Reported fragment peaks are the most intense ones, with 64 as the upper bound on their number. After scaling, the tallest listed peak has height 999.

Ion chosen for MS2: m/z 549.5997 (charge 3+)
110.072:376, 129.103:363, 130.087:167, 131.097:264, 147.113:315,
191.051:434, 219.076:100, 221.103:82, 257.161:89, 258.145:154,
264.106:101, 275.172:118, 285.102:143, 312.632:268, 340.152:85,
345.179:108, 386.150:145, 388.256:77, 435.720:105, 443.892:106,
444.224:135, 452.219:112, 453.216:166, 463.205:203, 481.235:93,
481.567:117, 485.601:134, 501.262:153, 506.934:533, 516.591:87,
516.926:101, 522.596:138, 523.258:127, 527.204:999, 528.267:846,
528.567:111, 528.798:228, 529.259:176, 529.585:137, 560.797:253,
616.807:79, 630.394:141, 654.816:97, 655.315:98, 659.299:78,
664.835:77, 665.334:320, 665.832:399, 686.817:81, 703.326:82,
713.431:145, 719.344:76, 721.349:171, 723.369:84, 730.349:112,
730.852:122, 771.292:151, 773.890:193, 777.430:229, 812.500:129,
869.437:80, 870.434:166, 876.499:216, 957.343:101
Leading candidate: HM[Oxidation]QNPM[Oxidation]VM[Oxidation]NKIQK (confidence 99%)
Modified residues: oxidation on M2, oxidation on M6 and oxidation on M8
Molecular formula: C67H115N21O21S3
Bond coverage: 9 of 12
Protein's organism: Arabidopsis thaliana
Neutral mass: 1645.777 Da
Ions assigned:
110.072,imm. H
129.103,y1-H2O
130.087,y1-NH3
147.113,y1
221.103,b2-CH4SO
257.161,y2-H2O
258.145,y2-NH3
264.106,b4 2+
275.172,y2
285.102,b2
312.632,b5 2+
386.150,b6 2+
388.256,y3
463.205,b4-CH4SO
527.204,b4
528.267,p-CH4SO 3+
528.798,y9-CH4SO 2+
560.797,y9 2+
630.394,y5
686.817,b11 2+
713.431,y6-CH4SO
771.292,b6
777.430,y6
812.500,y7-CH4SO
876.499,y7

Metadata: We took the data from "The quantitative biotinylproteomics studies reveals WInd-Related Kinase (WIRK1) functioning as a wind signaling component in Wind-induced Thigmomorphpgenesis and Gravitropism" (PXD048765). Sample origin: Arabidopsis thaliana. Sample conditions: material: aerial parts; treatment: wind 4 m/s for 5 min; genotype: MKK1-TurboID transgenic. Spectra were acquired on Orbitrap Fusion Lumos.